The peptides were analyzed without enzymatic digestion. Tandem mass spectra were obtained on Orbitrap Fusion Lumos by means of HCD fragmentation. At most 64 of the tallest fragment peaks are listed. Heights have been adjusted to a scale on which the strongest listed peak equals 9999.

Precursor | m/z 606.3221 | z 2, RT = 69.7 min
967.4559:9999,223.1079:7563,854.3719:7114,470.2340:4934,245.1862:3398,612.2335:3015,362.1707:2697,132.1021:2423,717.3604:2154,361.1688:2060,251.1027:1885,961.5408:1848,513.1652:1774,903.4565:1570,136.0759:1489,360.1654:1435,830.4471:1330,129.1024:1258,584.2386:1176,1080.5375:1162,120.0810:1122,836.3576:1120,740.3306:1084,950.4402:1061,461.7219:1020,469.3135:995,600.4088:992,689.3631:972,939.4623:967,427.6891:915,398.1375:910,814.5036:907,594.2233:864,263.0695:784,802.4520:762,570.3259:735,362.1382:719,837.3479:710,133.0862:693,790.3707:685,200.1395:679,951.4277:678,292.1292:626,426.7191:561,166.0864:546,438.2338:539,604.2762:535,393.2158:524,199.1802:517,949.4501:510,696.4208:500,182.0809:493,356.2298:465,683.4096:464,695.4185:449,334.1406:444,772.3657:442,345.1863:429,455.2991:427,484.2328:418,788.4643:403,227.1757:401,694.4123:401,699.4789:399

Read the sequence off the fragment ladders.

Given a precursor m/z of 606.3221 and a charge of 2+, the neutral mass equals 1210.630 Da.

y ladder (C-terminus first), start = water + proton (19.018):
y1 132.1021: +113.0843 = L/I
y2 245.1862: +113.0841 = L/I
y ion 600.4088: +355.2226 = a stretch that the mass alone does not identify
y ion 699.4789: +99.0701 = V
y ion 814.5036: +115.0247 = D
y ion 961.5408: +147.0372 = M(+15.99)
Final y -> MH+: 250.10 = a gap that could be C + F, or S + Y

b ions in order from the N-terminus, measured from a proton (1.007):
b2 251.1027: +250.0954 = a gap that could be C + F, or S + Y
b3 398.1375: +147.0348 = M(+15.99)
b4 513.1652: +115.0277 = D
b5 612.2335: +99.0683 = V
b6 740.3306: +128.0971 = K
b7 854.3719: +114.0413 = N
b8 967.4559: +113.0840 = L/I
b9 1080.5375: +113.0816 = L/I
Delta (MH+ - H2O - last b): 113.09 = L/I

From these steps alone: {250.0954}M[+15.9949]DVKNLLL. Each L may be isoleucine.

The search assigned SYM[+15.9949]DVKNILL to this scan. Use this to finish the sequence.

250.0954: SY, 250.095 by calculation
Calculated mass 1210.627 Da; observed 1210.630 Da.

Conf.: near certain
Peak annotations: 132.10: y1 | 136.08: imm Y | 223.11: a2 | 227.18: y2-H2O | 245.19: y2 | 251.10: b2 | 263.07: M[+15.9949]D internal | 334.14: b3-CH4SO | 356.23: KNI internal | 362.14: M[+15.9949]DV internal | 398.14: b3 | 427.69: b7 2+ | 455.30: VKNI internal | 469.31: KNIL internal | 484.23: b8 2+ | 513.17: b4 | 584.24: a5 | 594.22: b5-H2O | 600.41: y5 | 612.23: b5 | 699.48: y6 | 740.33: b6 | 790.37: b7-CH4SO | 814.50: y7 | 836.36: b7-H2O | 837.35: b7-NH3 | 854.37: b7 | 903.46: b8-CH4SO | 939.46: a8 | 949.45: b8-H2O | 961.54: y8 | 967.46: b8 | 1080.54: b9